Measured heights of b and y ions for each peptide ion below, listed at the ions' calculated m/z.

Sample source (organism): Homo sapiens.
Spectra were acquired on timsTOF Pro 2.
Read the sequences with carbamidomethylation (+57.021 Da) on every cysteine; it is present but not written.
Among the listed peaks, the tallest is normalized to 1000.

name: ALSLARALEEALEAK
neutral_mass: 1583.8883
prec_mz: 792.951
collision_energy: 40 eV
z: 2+
mz: [460.277, 531.314, 347.193, 973.520, 796.504, 1054.589, 660.356, 1125.626, 218.150, 789.399, 925.547, 902.483, 1313.742, 1400.774, 1367.753, 683.420, 1238.710]
int: [1000, 983, 824, 664, 605, 580, 555, 538, 529, 487, 487, 412, 370, 344, 328, 277, 219]
assignment: ["y4+", "y5+", "y3+", "y9+", "b8+", "b10+", "y6+", "b11+", "y2+", "y7+", "b9+", "y8+", "y12+", "y13+", "b13+", "b7+", "b12+"]

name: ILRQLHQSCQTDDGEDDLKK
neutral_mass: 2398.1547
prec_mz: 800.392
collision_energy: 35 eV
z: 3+
mz: [755.820, 798.383, 1006.442, 819.849, 488.788, 445.272, 568.803, 632.833, 740.870, 1510.633, 388.292, 889.537, 948.929, 683.356, 919.437, 761.478, 804.410, 632.289, 976.569, 624.419, 1062.984, 1135.511, 1263.570, 1034.464, 1638.691]
int: [1000, 982, 951, 945, 927, 787, 787, 768, 768, 683, 628, 622, 579, 542, 530, 506, 500, 494, 433, 427, 415, 372, 372, 122, 67]
assignment: ["y13++", "b13++", "b17++", "y14++", "b8++", "b7++", "b9++", "b10++", "b12++", "y13+", "y3+", "b7+", "b16++", "b11++", "y8+", "b6+", "y7+", "y11++", "b8+", "b5+", "b18++", "y10+", "y11+", "y9+", "y14+"]

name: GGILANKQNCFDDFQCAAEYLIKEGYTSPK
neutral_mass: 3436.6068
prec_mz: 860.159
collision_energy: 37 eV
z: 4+
mz: [929.456, 228.134, 1118.017, 865.427, 455.237, 1060.504, 528.766, 1191.552, 785.412, 568.322, 659.814, 717.328, 1569.816, 781.373, 934.906, 749.893, 511.779, 1002.990, 909.468, 652.330, 1427.742, 790.862, 1271.567, 1022.552, 412.255, 970.425, 1393.649, 341.218, 1433.648, 602.301, 1056.526, 1580.716, 1329.128, 654.393, 854.891, 782.452, 1203.594, 1135.636, 896.495]
int: [1000, 903, 888, 640, 496, 437, 431, 404, 366, 345, 345, 339, 333, 324, 316, 307, 301, 298, 295, 269, 269, 257, 236, 230, 224, 221, 209, 201, 198, 186, 183, 180, 177, 165, 156, 124, 100, 94, 65]
assignment: ["y16++", "b3+", "y19++", "y15++", "y8++", "y18++", "b10++", "y20++", "y14++", "y10++", "b12++", "b13++", "y14+", "y7+", "b16++", "y13++", "y9++", "y17++", "y8+", "y6+", "y12+", "b14++", "y21++", "y9+", "b5+", "b17++", "b24++", "b4+", "b13+", "b11++", "b10+", "b14+", "b23++", "b7+", "b15++", "b8+", "b11+", "y10+", "b9+"]

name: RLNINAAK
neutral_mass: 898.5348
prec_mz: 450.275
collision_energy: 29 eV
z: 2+
mz: [497.319, 753.437, 384.235, 289.187, 611.362, 682.399, 403.230, 743.441, 218.150, 270.192]
int: [1000, 648, 568, 392, 383, 290, 216, 210, 170, 136]
assignment: ["b4+", "b7+", "b3+", "y3+", "b5+", "b6+", "y4+", "y7+", "y2+", "b2+"]

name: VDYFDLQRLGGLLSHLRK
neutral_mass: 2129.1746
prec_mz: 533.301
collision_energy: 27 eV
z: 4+
mz: [803.481, 640.389, 745.968, 462.293, 689.425, 625.396, 416.298, 877.015, 303.214, 980.600, 753.473, 1093.684, 866.557]
int: [1000, 705, 610, 590, 560, 540, 535, 535, 430, 395, 365, 340, 250]
assignment: ["y14++", "y5+", "y13++", "y8++", "y12++", "y11++", "y3+", "y15++", "y2+", "y9+", "y6+", "y10+", "y7+"]

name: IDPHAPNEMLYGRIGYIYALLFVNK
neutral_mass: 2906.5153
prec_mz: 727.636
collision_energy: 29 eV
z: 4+
mz: [952.046, 874.405, 895.504, 620.377, 1052.520, 733.461, 484.284, 804.498, 813.972, 832.914, 967.561, 360.224, 970.988, 1144.580, 503.227, 507.293, 402.753, 914.446, 1017.566, 437.706, 1274.656, 1088.038, 534.267, 1082.087, 367.234, 559.769, 1005.446, 745.363, 1080.645, 1118.530]
int: [1000, 995, 878, 792, 782, 772, 767, 708, 685, 631, 626, 612, 573, 563, 510, 471, 466, 461, 461, 451, 437, 432, 408, 403, 388, 388, 374, 330, 233, 233]
assignment: ["y16++", "b8+", "y15++", "y5+", "b18++", "y6+", "y8++", "y7+", "y14++", "b15++", "y8+", "y3+", "b17++", "b20++", "b9++", "y4+", "y7++", "b16++", "y17++", "b8++", "b22++", "b19++", "b5+", "y18++", "y6++", "b10++", "b9+", "b7+", "y9+", "b10+"]

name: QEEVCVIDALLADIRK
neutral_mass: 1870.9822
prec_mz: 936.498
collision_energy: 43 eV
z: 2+
mz: [715.446, 1485.846, 1014.594, 387.151, 602.362, 416.298, 1226.747, 486.219, 1127.678, 899.567, 828.530, 1044.467, 646.250, 531.325, 1386.777, 745.319, 1157.551]
int: [1000, 896, 815, 778, 763, 689, 689, 548, 533, 489, 459, 444, 370, 311, 304, 296, 156]
assignment: ["y6+", "y13+", "y9+", "b3+", "y5+", "y3+", "y11+", "b4+", "y10+", "y8+", "y7+", "b9+", "b5+", "y4+", "y12+", "b6+", "b10+"]

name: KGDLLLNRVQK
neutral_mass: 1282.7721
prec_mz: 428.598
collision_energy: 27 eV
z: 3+
mz: [644.384, 757.468, 578.346, 435.780, 549.835, 414.235, 870.552, 492.322, 530.341, 455.777, 374.240, 640.403, 527.319, 569.341, 505.311, 1009.615, 264.163, 379.238, 754.446, 983.636]
int: [1000, 879, 549, 395, 342, 328, 314, 297, 294, 272, 252, 244, 202, 182, 154, 154, 148, 120, 112, 109]
assignment: ["y5+", "y6+", "y10++", "y7++", "y9++", "b4+", "y7+", "y8++", "y4+", "b8++", "y3+", "b6+", "b5+", "b10++", "b9++", "b9+", "b5++", "y6++", "b7+", "y8+"]

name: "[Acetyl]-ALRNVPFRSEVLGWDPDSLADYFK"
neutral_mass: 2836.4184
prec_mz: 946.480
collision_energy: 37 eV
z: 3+
mz: [891.968, 834.454, 294.181, 940.494, 1055.504, 572.271, 1191.098, 457.245, 1083.606, 1346.164]
int: [1000, 750, 727, 693, 614, 597, 540, 511, 477, 188]
assignment: ["b15++", "b14++", "y2+", "b16++", "y9+", "y4+", "b21++", "y3+", "b9+", "b23++"]

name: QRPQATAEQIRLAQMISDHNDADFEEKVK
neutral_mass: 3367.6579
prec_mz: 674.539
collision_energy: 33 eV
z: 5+
mz: [796.437, 341.685, 581.315, 1010.501, 823.886, 753.400, 291.161, 861.957, 390.219, 732.408, 889.407, 285.167, 767.344, 918.499, 1194.564, 632.361, 1180.089, 682.363, 696.889, 503.319, 382.220, 666.315, 894.457, 779.430, 965.494, 510.278, 882.443, 562.296]
int: [1000, 618, 590, 576, 567, 544, 535, 530, 525, 512, 475, 456, 452, 442, 419, 415, 406, 401, 378, 332, 323, 309, 281, 272, 249, 235, 217, 143]
assignment: ["b14++", "b6++", "b5+", "b9+", "y14++", "b7+", "b5++", "b15++", "y6++", "b13++", "y15++", "b2+", "y13++", "b16++", "y10+", "y5+", "y20++", "b6+", "b12++", "y4+", "b3+", "y11++", "y7+", "y6+", "y8+", "b4+", "b8+", "b10++"]

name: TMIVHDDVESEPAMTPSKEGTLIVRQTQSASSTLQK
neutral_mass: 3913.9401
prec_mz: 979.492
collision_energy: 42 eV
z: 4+
mz: [445.248, 974.029, 828.866, 697.334, 1130.119, 949.495, 582.307, 1256.546, 1330.208]
int: [1000, 529, 417, 384, 345, 330, 291, 233, 233]
assignment: ["b4+", "y18++", "b15++", "b6+", "y21++", "y9+", "b5+", "b11+", "y25++"]

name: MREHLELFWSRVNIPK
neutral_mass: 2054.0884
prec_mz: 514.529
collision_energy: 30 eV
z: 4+
mz: [554.250, 849.930, 796.377, 455.234, 500.290, 665.324, 528.768, 398.692, 751.430, 573.825, 999.573, 417.191, 813.494, 1146.642, 244.166, 909.461, 667.334]
int: [1000, 452, 344, 322, 305, 290, 285, 275, 233, 231, 231, 201, 199, 197, 194, 189, 93]
assignment: ["b4+", "b13++", "b6+", "b7++", "y8++", "b10++", "b8++", "b6++", "y12++", "y9++", "y8+", "b3+", "y7+", "y9+", "y2+", "b7+", "b5+"]

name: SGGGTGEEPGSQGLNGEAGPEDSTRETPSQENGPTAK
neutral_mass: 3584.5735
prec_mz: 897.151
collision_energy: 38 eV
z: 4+
mz: [546.215, 1000.961, 514.754, 1186.533, 416.250, 1036.480, 859.403, 1028.501, 916.364, 1214.528, 675.258]
int: [1000, 956, 893, 759, 696, 688, 589, 527, 428, 322, 89]
assignment: ["b7+", "y19++", "y10++", "y23++", "y4+", "y20++", "y16++", "y10+", "b11+", "b14+", "b8+"]